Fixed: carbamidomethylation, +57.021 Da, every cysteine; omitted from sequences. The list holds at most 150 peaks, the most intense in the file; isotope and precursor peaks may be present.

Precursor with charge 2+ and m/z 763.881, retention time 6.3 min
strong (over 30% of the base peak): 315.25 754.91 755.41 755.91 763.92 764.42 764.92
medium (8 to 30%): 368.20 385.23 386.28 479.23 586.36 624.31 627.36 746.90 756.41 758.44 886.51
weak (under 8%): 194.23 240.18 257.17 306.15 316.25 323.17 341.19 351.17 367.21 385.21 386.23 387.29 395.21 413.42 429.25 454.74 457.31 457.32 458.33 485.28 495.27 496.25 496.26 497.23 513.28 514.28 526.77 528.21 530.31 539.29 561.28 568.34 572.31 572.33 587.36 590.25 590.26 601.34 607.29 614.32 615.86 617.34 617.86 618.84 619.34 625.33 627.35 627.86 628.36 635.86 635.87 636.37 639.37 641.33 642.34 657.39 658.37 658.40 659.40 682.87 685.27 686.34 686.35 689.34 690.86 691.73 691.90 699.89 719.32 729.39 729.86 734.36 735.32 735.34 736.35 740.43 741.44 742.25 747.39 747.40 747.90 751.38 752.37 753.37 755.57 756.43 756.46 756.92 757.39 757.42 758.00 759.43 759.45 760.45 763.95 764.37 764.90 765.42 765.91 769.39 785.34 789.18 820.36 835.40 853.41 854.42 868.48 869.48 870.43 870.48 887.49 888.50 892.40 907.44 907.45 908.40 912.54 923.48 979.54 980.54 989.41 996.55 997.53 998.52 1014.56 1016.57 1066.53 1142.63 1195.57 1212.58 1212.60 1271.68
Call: QQQQQQTAEAAPAK
Match confidence: 99%
Next best: none in contention
PTMs: none
Molecular formula: C62H103N21O24
Monoisotopic mass: 1525.7485 Da
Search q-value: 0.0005
Source protein: 1-phosphatidylinositol 3-phosphate 5-kinase FAB1 (FAB1, P34756)
Taxon: Saccharomyces cerevisiae
Observed mass: 1525.747 Da
Cleavage: one end was not made by the enzyme
Residues the ladder does not order: P12-K14
Peak identities: precursor-H2O^2+ 754.91 | y3 315.25 | y6 586.36 | y8 758.44 | y4 386.28 | b3-NH3 368.20 | b5-NH3 624.31 | b3 385.23 | y9 886.51 | y12^2+ 635.86 | b6-NH3 752.37 | b5 641.33 | y13^2+ 699.89 | b4-NH3 496.26 | y4 M+1 387.29 | b7-NH3 853.41 | a4 485.28 | b4 513.28 | b4-H2O 495.27 | y5 457.31 | b5 M+1 642.34 | y7 657.39 | b2-NH3 240.18 | b6-NH3 M+1 753.37 | y8 M+1 759.43 | y9-H2O 868.48 | y10 1014.56 | b3-H2O 367.21 | b2 257.17 | b6-H2O 751.38 | b11 1212.60 | b6 769.39 | b7-NH3 M+1 854.42 | y9 M+1 887.49 | b11-NH3 1195.57 | y6 M+1 587.36 | y8-H2O 740.43 | y10-H2O 996.55 | y7-H2O 639.37 | b8-H2O 923.48 | y7 M+1 658.37 | y11 1142.63 | b5-NH3 M+1 625.33

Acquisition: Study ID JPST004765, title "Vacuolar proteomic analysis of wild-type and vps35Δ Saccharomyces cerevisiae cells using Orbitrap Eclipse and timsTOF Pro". The sample originates from Saccharomyces cerevisiae. Experimental condition: strain: BY4741; material: isolated vacuoles; genotype: vps35 deletion; time: stationary phase. The peptides result from digestion with trypsin. Expect fragment mass errors of up to 0.5 m/z.